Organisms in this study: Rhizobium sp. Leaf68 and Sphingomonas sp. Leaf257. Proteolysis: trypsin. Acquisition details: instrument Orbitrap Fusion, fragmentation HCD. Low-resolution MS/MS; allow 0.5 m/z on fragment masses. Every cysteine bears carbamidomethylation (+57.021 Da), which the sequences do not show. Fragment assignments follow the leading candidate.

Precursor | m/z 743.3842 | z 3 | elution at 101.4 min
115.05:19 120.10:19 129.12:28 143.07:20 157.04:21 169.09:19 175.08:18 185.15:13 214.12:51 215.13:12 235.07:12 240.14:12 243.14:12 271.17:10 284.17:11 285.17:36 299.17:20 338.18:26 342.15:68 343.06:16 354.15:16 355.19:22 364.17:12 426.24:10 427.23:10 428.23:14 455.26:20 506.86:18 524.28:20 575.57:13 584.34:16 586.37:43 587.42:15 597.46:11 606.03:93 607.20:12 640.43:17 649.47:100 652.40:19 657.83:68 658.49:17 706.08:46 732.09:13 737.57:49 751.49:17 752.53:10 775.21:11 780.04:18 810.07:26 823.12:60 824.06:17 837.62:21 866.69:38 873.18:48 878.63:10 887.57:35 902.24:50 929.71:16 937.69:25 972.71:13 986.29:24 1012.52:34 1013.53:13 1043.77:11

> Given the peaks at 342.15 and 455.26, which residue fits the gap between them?
The gap equals 113.11 and corresponds to leucine or isoleucine (L/I), which has a residue mass of 113.08.

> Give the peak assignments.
[(175.08, "y(1)"), (338.18, "y(2)"), (524.28, "y(4)"), (652.40, "y(5)"), (751.49, "y(6)"), (606.03, "y(10)(2+)"), (649.47, "y(11)(2+)"), (706.08, "y(12)(2+)"), (823.12, "y(14)(2+)"), (887.57, "y(15)(2+)"), (972.71, "y(17)(2+)"), (214.12, "b(2)"), (285.17, "b(3)"), (342.15, "b(4)"), (455.26, "b(5)"), (584.34, "b(6)"), (640.43, "y(11)-18(2+)"), (780.04, "b(15)-18(2+)"), (129.12, "a(1)"), (157.04, "b(1) or y(1)-18"), (427.23, "a(5) or y(11)-18(3+)"), (737.57, "precursor-18(3+)"), (120.10, "immonium F"), (752.53, "y(6) M+1")]

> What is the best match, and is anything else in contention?
1. (carb)-LGAGLEYAISPNTFVKGEYR (very likely, 90%)